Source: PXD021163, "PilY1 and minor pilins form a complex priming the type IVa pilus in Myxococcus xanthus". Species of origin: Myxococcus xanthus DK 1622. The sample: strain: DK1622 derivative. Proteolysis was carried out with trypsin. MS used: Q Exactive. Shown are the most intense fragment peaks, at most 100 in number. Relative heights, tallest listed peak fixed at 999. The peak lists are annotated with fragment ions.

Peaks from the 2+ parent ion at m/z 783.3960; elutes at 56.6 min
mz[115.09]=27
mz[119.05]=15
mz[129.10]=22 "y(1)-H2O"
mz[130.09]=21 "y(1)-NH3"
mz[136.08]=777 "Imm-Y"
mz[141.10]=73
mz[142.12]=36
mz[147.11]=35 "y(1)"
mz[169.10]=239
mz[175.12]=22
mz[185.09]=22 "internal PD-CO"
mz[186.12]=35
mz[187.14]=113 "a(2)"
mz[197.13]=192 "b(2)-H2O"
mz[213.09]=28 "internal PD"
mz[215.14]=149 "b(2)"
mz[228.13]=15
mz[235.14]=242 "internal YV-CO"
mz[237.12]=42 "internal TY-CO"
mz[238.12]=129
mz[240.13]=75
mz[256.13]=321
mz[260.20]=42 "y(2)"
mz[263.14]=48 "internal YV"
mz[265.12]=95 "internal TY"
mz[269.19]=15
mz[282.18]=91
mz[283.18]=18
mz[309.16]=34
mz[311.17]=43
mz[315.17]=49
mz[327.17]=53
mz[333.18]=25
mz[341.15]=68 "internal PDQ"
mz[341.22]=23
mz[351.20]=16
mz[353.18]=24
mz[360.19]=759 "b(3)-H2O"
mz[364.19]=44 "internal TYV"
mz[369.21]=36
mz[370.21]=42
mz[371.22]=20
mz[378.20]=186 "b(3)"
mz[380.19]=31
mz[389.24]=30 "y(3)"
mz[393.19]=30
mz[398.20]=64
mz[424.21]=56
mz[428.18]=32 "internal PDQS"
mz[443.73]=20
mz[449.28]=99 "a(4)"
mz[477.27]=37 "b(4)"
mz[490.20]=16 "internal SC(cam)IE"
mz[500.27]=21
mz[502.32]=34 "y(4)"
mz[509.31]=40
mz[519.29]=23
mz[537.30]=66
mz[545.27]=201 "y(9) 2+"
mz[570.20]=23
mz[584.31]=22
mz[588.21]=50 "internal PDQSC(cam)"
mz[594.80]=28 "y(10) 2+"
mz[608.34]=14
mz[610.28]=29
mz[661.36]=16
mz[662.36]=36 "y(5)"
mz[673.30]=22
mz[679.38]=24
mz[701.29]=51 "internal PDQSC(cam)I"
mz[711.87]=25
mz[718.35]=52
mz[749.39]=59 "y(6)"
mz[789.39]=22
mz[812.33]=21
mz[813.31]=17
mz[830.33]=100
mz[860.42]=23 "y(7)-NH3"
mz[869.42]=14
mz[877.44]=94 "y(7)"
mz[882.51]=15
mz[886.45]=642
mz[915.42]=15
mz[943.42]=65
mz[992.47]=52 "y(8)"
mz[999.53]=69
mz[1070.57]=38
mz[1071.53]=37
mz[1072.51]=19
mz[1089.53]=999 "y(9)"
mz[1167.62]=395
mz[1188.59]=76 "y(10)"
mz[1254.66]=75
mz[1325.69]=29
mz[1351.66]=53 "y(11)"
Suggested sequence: ITYVPDQSC(cam)IELK [almost certain, 99%]
Modifications: carbamidomethylation on C9
Monoisotopic mass: 1564.7807 Da
Intensity explained: 57%
Organism: Myxococcus xanthus
Order not shown by the fragments: I1-T2
Probable co-eluting peptide: AAPASPALPAPVESMR/2 at m/z 782.91, with y(1) = 175.12 | b(3) = 240.13 | b(4) = 311.17 | y(3) = 393.19 | b(5) = 398.20 | b(8) = 679.38 | y(6) = 718.35 | y(7) = 789.39 | y(8) = 886.45 | y(9) = 999.53 | y(10) = 1070.57 | y(11) = 1167.62 | y(12) = 1254.66 | y(13) = 1325.69